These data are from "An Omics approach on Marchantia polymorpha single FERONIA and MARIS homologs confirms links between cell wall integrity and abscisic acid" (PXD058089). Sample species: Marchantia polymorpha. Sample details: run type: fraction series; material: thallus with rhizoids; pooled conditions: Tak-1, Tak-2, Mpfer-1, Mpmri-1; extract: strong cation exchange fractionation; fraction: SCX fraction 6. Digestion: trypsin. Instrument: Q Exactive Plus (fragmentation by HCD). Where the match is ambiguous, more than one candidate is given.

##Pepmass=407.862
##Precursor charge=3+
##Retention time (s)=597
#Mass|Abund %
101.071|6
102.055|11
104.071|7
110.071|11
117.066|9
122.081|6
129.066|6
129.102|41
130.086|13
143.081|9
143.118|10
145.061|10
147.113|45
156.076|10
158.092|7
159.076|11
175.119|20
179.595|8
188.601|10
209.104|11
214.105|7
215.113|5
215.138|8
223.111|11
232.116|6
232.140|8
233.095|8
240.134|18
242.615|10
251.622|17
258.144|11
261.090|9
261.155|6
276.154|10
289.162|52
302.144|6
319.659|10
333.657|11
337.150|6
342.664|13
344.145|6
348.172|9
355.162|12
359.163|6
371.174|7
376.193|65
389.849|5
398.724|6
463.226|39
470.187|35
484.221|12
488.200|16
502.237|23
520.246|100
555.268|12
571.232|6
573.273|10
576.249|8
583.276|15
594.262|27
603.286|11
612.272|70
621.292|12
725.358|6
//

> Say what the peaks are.
175.119 (y1); 232.140 (y2); 289.162 (y3); 376.193 (y4); 188.601 (y4²⁺); 463.226 (y5); 232.116 (y5²⁺); 520.246 (y6); 621.292 (y7); 258.144 (b2); 488.200 (b4); 158.092 (y1-NH3); 215.113 (y2-NH3); 359.163 (y4-NH3); 179.595 (y4-H2O²⁺); 223.111 (y5-H2O²⁺); 502.237 (y6-H2O); 251.622 (y6-H2O²⁺); 603.286 (y7-H2O); 302.144 (y7-H2O²⁺); 240.134 (b2-H2O); 355.162 (b3-H2O); 470.187 (b4-H2O); 583.276 (b5-H2O); 342.664 (b6-H2O²⁺); 371.174 (b7-H2O²⁺); 102.055 (a1); 117.066 (int GS-CO); 145.061 (int GS); 159.076 (int TG); 215.138 (int LT); 344.145 (int DDL)

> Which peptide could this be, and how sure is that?
EKDDLTGSSGGR [0.99]